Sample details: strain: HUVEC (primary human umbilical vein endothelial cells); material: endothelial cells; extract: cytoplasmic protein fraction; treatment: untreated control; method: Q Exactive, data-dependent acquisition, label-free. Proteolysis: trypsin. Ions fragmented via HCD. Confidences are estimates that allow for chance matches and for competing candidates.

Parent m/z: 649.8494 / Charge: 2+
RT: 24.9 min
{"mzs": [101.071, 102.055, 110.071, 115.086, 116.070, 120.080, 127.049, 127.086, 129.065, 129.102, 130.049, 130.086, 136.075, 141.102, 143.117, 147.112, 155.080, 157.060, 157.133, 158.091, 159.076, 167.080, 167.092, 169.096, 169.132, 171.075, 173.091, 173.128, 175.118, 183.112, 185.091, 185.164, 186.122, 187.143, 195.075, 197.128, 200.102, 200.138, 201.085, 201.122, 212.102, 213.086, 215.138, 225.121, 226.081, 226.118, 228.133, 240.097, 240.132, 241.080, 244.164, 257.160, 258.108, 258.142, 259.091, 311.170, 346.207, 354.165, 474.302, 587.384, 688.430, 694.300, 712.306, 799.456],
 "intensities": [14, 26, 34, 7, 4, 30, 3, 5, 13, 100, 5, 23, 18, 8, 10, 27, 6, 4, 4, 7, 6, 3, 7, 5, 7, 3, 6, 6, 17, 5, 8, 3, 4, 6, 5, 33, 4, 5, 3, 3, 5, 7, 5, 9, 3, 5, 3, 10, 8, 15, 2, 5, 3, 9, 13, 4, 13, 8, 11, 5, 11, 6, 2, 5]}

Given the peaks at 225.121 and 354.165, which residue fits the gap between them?
The observed gap, 129.044, agrees with the residue mass of glutamate (E), 129.043.

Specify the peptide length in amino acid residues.
Length: 11 residues.

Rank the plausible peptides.
[Gln->pyro-Glu]-QIEEQTIKAQK
Probability: 99%
Alternative assignments: none

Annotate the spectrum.
mz,ion
129.102,y1-H2O
197.128,a2
147.112,y1
102.055,imm(E)
130.086,y1-NH3
101.071,imm(Q)
346.207,y3
474.302,y4
688.430,y6
225.121,b2
258.142,y2-NH3
354.165,b3
694.300,b6-H2O
799.456,y7-NH3
587.384,y5
257.160,y2-H2O
712.306,b6